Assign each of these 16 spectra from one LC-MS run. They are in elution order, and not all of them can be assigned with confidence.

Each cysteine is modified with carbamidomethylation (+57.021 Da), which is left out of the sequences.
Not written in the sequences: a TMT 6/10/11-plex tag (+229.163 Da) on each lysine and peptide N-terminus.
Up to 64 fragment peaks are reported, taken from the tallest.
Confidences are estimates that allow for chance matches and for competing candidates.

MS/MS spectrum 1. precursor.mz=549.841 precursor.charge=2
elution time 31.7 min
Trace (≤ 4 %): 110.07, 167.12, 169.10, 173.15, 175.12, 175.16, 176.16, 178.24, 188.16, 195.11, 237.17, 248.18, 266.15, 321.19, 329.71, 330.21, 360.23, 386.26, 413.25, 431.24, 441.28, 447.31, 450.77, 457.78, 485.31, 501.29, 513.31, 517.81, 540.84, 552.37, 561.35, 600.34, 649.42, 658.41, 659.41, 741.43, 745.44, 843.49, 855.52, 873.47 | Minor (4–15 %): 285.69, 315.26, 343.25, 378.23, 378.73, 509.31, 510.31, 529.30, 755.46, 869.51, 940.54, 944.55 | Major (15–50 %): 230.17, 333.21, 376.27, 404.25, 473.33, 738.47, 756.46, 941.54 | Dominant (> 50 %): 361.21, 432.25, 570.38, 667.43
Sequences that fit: not identified

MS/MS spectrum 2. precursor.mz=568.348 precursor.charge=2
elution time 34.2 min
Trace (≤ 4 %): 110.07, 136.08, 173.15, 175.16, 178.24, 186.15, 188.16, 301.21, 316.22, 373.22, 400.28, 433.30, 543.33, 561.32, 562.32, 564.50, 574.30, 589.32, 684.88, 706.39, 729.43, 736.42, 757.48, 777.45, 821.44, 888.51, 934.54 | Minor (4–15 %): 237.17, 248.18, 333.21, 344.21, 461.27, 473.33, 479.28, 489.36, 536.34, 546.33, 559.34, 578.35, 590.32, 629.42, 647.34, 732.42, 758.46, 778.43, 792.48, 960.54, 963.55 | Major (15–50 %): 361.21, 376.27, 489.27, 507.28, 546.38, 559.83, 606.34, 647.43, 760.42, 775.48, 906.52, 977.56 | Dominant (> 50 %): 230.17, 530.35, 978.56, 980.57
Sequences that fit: no reliable match

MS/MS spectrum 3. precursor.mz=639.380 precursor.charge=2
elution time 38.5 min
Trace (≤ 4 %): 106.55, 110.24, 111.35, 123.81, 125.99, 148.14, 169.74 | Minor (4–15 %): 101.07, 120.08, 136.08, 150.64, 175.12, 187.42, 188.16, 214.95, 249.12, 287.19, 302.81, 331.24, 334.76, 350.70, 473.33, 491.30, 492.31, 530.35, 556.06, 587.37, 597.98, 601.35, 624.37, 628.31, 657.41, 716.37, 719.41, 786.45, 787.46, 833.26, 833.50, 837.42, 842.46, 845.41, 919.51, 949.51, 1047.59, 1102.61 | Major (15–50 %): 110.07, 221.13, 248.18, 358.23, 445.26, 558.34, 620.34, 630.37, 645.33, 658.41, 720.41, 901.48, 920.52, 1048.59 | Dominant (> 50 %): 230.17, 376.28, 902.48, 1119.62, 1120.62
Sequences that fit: unidentified

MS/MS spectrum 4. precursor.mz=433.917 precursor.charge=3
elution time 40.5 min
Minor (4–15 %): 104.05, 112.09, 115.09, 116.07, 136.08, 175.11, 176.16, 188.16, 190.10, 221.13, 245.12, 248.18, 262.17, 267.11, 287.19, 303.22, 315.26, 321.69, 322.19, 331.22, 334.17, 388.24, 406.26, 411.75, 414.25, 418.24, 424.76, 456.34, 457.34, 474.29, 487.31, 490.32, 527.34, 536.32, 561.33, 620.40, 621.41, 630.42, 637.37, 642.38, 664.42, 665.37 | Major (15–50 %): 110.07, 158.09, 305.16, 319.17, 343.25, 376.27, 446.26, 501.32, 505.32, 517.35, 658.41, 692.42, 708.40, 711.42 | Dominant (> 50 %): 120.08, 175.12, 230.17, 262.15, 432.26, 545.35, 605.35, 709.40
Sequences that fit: unknown

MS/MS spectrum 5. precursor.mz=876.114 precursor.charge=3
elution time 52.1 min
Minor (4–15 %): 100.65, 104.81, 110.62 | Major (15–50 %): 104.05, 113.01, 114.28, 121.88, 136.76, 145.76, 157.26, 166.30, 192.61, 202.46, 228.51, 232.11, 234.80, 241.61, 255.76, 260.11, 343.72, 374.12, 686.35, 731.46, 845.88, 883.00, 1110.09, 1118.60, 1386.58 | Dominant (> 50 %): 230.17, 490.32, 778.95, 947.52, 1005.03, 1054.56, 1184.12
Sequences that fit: not identified

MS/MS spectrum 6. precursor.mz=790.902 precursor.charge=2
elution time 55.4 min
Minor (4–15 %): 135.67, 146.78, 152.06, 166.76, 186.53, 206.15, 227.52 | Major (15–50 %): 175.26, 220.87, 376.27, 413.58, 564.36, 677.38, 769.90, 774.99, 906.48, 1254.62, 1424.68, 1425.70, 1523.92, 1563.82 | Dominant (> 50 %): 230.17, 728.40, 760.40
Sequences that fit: unknown

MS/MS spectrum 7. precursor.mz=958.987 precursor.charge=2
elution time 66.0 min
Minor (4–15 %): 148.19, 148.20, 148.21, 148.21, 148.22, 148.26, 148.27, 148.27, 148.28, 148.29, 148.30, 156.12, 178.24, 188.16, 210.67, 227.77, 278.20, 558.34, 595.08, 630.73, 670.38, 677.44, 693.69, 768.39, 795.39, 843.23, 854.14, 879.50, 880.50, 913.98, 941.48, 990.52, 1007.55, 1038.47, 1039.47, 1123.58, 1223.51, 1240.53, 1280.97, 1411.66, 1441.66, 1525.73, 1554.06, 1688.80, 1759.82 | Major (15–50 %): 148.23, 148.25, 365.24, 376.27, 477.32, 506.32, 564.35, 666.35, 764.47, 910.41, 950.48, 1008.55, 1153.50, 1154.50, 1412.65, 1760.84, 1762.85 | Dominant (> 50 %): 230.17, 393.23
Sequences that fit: no confident match

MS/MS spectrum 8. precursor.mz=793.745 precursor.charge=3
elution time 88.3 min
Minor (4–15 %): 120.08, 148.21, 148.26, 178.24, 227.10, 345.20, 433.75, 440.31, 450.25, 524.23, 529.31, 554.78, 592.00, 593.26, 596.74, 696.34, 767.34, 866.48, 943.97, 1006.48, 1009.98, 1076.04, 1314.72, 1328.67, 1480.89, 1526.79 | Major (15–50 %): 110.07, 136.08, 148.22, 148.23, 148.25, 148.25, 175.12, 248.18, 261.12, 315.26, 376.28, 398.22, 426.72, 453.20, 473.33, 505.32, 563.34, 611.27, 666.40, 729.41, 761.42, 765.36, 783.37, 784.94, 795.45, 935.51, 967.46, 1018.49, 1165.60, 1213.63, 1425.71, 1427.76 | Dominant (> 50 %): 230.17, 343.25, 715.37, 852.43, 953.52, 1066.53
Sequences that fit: not identified

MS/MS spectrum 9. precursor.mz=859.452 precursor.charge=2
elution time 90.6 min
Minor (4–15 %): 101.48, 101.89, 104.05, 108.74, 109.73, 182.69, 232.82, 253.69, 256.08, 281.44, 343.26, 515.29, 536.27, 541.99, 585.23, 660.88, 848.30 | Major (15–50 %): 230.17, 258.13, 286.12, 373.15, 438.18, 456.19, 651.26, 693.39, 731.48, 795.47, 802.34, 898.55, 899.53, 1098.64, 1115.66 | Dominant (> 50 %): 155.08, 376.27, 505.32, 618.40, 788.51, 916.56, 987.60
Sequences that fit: not identified

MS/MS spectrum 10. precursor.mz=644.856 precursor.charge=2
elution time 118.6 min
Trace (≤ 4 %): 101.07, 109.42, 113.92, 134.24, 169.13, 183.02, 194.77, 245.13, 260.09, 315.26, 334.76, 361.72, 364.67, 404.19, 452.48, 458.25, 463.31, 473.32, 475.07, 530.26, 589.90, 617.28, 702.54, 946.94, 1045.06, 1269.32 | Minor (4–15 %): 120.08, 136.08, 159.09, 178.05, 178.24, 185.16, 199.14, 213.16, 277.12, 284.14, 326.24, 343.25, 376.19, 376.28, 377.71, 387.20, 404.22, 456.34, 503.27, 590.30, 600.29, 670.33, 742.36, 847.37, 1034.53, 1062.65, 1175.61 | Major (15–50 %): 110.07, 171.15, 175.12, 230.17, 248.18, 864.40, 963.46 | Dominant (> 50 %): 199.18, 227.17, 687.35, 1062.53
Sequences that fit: unassigned

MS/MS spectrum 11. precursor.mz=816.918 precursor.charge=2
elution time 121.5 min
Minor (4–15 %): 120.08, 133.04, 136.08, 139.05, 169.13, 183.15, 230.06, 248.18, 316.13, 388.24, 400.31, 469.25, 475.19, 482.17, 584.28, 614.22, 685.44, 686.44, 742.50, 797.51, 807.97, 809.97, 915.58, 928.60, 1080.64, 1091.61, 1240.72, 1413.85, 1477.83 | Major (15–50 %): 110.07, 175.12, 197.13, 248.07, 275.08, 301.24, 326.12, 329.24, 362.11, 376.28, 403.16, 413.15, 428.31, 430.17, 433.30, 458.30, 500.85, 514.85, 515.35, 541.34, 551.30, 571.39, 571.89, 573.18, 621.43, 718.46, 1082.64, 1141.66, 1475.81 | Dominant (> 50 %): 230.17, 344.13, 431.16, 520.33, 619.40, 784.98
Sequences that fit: none found

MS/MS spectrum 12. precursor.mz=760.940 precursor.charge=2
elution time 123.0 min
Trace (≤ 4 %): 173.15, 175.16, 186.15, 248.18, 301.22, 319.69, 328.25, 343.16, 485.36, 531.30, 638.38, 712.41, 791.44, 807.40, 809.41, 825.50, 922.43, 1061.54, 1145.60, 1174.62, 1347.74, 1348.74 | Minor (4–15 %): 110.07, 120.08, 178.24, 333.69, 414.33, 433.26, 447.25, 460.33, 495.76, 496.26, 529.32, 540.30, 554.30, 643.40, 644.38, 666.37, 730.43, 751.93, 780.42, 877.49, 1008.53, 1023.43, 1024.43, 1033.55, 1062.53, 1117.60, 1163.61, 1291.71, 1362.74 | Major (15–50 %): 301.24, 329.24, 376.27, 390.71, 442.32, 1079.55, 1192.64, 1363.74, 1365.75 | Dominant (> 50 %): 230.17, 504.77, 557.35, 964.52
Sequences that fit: none found

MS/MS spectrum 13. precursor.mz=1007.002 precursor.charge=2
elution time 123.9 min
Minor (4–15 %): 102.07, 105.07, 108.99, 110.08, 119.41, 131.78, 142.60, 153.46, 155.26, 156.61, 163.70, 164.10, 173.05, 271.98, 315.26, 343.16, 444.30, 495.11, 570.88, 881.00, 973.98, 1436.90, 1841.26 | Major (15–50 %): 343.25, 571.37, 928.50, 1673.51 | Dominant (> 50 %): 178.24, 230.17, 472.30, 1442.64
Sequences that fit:
1) LEVPMEVNSAGYMTSR [85%]
Share of listed intensity explained: 52% | Protein: Ig-like domain-containing protein (BCAM, A0ABI7Y6U1)
Assigned peaks:
m/z 230.17: tag ion
m/z 315.26: a1
m/z 343.16: int(EVN)
m/z 343.25: b1
m/z 444.30: a2
m/z 472.30: b2
m/z 571.37: b3
m/z 928.50: b6
m/z 1442.64: y13

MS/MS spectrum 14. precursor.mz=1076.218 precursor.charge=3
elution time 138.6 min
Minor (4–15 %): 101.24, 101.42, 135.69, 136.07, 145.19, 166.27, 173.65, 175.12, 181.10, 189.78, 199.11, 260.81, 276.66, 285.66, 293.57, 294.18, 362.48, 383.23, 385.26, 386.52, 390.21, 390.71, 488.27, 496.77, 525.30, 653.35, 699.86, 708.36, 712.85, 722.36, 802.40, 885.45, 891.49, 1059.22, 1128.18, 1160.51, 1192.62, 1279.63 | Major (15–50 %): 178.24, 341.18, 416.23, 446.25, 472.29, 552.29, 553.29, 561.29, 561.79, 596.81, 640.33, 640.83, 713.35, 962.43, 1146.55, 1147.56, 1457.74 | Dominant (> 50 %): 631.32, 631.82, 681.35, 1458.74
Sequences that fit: not identified
Some peaks fit a peptide that may have been co-isolated: ADHQPLTEASYVNLPTIALCNTDSPLR, charge 3, m/z 1075.88; its peaks: y1 175.12, y3 385.26, b2 416.23, y4 472.29, b3 553.29, b4 681.35, b6 891.49, y8 962.43, y10 1146.55, b9 1192.62, y13 1457.74

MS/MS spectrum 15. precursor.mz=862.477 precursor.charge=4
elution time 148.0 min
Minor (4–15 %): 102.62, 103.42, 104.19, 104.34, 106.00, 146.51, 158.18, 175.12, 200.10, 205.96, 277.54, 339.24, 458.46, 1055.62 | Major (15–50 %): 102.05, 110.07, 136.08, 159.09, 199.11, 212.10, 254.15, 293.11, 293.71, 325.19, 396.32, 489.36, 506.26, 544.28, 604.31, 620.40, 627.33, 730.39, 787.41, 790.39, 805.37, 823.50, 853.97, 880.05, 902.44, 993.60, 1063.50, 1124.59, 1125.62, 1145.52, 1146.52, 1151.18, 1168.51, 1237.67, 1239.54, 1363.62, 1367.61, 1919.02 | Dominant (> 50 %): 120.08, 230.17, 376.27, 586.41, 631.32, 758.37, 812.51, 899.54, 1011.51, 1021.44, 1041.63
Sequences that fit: unidentified

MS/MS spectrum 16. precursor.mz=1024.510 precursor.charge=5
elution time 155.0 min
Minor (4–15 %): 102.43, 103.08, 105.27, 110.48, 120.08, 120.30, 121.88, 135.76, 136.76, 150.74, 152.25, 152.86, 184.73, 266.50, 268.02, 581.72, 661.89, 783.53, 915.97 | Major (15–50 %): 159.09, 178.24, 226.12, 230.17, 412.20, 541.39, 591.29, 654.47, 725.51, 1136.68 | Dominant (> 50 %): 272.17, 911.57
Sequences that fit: unassigned

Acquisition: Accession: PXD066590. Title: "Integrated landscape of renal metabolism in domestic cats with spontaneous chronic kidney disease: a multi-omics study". Organism(s): Felis catus. Experimental condition: material: kidney cortex. The protease here was trypsin. Which instrument? Orbitrap Fusion Lumos.